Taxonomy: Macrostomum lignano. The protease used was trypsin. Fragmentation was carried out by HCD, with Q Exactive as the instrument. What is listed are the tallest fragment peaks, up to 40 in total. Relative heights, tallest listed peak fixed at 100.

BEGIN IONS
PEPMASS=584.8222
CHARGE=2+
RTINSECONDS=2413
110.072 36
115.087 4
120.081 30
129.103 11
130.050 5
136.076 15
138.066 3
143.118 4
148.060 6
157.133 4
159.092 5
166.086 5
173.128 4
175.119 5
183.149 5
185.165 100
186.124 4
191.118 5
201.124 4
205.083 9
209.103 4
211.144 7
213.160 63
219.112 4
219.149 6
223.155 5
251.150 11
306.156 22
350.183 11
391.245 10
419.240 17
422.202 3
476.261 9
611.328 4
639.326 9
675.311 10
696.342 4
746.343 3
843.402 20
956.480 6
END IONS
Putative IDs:
- LVIPAHLGYGE [99%]
Mods: none
Formula: C55H85N13O15
Mass error: +0.9 ppm
Bonds covered: 6 of 10
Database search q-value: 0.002
Neutral mass: 1167.630 Da
Termini: one end was not made by the enzyme
Peak assignments:
110.072	immonium H
130.050	y1-H2O
136.076	immonium Y
148.060	y1
183.149	internal IP-CO
185.165	a2
205.083	y2
209.103	internal AH
211.144	internal IP
213.160	b2
223.155	internal HL-CO
251.150	internal HL
306.156	internal PAH
419.240	internal IPAH
422.202	y8(2+)
476.261	internal PAHLG
639.326	internal PAHLGY
675.311	y6
746.343	y7
843.402	y8
956.480	y9